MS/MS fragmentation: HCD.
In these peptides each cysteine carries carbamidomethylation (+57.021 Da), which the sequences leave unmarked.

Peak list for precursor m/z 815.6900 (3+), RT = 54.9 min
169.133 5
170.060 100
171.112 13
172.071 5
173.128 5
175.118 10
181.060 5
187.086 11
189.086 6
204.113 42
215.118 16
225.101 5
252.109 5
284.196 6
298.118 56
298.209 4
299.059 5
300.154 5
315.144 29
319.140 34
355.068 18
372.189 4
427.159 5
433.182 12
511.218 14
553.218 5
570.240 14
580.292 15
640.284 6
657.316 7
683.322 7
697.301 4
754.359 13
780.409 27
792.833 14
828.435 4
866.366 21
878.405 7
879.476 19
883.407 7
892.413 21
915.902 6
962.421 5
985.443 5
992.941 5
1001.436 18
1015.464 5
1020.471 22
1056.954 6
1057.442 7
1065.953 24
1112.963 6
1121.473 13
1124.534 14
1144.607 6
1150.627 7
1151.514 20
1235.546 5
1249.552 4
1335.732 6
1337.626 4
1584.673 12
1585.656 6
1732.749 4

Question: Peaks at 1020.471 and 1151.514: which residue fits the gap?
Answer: Measured gap 131.043 versus residue mass 131.040: a match to methionine (M).

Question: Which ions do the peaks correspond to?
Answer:
mz,ion
319.140,y2+
433.182,y3+
570.240,y4+
683.322,y5+
754.359,y6+
883.407,y7+
1020.471,y8+
1151.514,y9+
1337.626,y11+
1584.673,y13+
792.833,y13++
866.366,y14++
915.902,y15++
1001.436,y17++
1065.953,y18++
315.144,b2+
553.218,y4-NH3+
992.941,y17-NH3++
1056.954,y18-H2O++
1057.442,y18-NH3++
1121.473,y19-NH3++
298.118,b2-NH3+
427.159,b3-NH3+
697.301,b6-NH3+
172.071,int GN
252.109,int HN

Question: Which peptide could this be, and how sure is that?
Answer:
1. WQEGNVFSCSVMHEALHNHY (confidence 99%)

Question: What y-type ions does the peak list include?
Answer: y2, y3, y4, y5, y6, y7, y8, y9, y11, y13, y14, y15, y17 and y18.

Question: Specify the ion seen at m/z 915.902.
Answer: It is y15++ at m/z 915.902: the last 15 residues (VFSCSVMHEALHNHY), charge 2+.

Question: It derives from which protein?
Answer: Immunoglobulin heavy constant gamma 4 (IGHG4, P01861), residues 297 to 316.